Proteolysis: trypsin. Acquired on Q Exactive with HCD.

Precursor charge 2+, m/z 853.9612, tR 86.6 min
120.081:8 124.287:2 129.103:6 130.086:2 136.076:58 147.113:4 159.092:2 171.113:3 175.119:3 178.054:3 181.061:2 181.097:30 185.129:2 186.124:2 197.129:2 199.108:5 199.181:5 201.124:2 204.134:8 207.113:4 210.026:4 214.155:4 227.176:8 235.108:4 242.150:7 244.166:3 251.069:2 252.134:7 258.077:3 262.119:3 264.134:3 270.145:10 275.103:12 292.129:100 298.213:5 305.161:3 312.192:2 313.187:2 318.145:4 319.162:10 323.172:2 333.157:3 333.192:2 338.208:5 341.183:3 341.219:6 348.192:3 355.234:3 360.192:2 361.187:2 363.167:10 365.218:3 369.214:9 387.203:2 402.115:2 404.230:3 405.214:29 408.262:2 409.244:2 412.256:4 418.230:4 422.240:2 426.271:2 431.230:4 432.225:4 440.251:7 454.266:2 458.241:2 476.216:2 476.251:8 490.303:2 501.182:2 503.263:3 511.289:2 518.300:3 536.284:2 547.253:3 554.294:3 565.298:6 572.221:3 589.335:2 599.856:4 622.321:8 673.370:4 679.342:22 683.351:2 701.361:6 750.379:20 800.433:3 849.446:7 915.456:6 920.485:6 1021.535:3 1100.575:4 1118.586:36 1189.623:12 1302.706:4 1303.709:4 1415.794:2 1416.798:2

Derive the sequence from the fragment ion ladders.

The neutral mass of the precursor (m/z 853.9612, 2+) is 1705.908 Da.

Reading the y ions from the C-terminus, with water plus a proton (19.018) as the start:
y1 147.113: +128.095 = K
y2 204.134: +57.021 = G
y3 319.162: +115.028 = D
y4 418.230: +99.068 = V
y5 565.298: +147.068 = F
y6 622.321: +57.023 = G
y7 679.342: +57.021 = G
y8 750.379: +71.037 = A
y9 849.446: +99.067 = V
y10 920.485: +71.039 = A
y11 1021.535: +101.050 = T
y12 1118.586: +97.051 = P
y13 1189.623: +71.037 = A
y14 1302.706: +113.083 = L/I
y15 1415.794: +113.088 = L/I
Spacing between the final y ion and MH+: 291.12 = tentatively Q + Y, order unknown

b ions: N-terminus first, starting mass one proton (1.007):
b2 292.129: +291.122 = tentatively Q + Y, order unknown
b3 405.214: +113.085 = L/I
b4 518.300: +113.086 = L/I
b5 589.335: +71.035 = A

Sequence with mass gaps: {291.122}LLAPTAVAGGFVDGK. L is written for L/I.

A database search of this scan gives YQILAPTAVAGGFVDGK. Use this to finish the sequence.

- YQ: calculated 291.122, observed 291.122
Calculated mass 1705.904 Da; observed 1705.908 Da.

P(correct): 0.99
Fragment annotation:
ion	m/z
imm. F	120.081
y1-H2O	129.103
y1-NH3	130.086
imm. Y	136.076
y1	147.113
int AV	171.113
int PT-H2O	181.097
int LA	185.129
y2-H2O	186.124
int PT	199.108
int IL-CO	199.181
y2	204.134
int QI-CO	214.155
int IL	227.176
int QI	242.150
int APT-H2O	252.134
int GGF	262.119
a2	264.134
int APT	270.145
b2-NH3	275.103
b2	292.129
int ILA	298.213
y3	319.162
int AGGF	333.157
int APTA	341.183
int QIL	355.234
int GGFV	361.187
int PTAV	369.214
b3-H2O	387.203
b3	405.214
y4	418.230
int QILA	426.271
int PTAVA	440.251
a4	490.303
b4	518.300
y5	565.298
b5	589.335
y6	622.321
y7	679.342
y8	750.379
y9	849.446
y10	920.485
y11	1021.535
y12-H2O	1100.575
y12	1118.586
y13	1189.623
y14	1302.706
y14 isotope	1303.709
y15	1415.794
y15 isotope	1416.798